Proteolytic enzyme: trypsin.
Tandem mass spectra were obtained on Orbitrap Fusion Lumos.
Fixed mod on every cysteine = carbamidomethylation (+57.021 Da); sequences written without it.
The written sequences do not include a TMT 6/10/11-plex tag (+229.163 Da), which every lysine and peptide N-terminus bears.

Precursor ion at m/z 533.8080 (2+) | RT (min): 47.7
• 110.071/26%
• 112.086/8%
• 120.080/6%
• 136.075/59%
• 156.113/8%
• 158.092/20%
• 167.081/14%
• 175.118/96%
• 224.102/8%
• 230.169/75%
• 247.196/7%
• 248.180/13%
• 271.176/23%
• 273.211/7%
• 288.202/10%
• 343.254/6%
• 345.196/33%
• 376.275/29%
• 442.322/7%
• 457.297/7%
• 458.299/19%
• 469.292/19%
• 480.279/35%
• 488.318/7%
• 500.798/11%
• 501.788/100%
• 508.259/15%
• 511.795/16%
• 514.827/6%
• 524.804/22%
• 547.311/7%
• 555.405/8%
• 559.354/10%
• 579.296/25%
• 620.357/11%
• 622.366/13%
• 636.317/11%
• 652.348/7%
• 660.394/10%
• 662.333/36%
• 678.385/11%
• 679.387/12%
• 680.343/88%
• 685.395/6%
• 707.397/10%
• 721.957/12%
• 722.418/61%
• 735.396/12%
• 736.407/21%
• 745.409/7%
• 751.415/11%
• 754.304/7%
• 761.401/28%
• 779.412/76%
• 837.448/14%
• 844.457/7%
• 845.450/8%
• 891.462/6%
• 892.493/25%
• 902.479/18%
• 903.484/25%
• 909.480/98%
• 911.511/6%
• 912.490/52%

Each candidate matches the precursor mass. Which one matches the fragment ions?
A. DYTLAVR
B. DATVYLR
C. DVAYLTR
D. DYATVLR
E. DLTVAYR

D, i.e. DYATVLR. b and y ions matched in the spectrum: 6 for A, 6 for B, 4 for C, 11 for D and 4 for E.

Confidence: almost certain
Peak labels: 112.086 imm R-NH3; 136.075 imm Y; 158.092 y1-NH3; 175.118 y1; 230.169 cleaved tag; 271.176 y2-NH3; 288.202 y2; 345.196 b1; 488.318 y4; 508.259 b2; 524.804 prec-H2O²⁺; 559.354 y5; 579.296 b3; 652.348 a4; 662.333 b4-H2O; 680.343 b4; 722.418 y6; 751.415 a5; 761.401 b5-H2O; 779.412 b5; 892.493 b6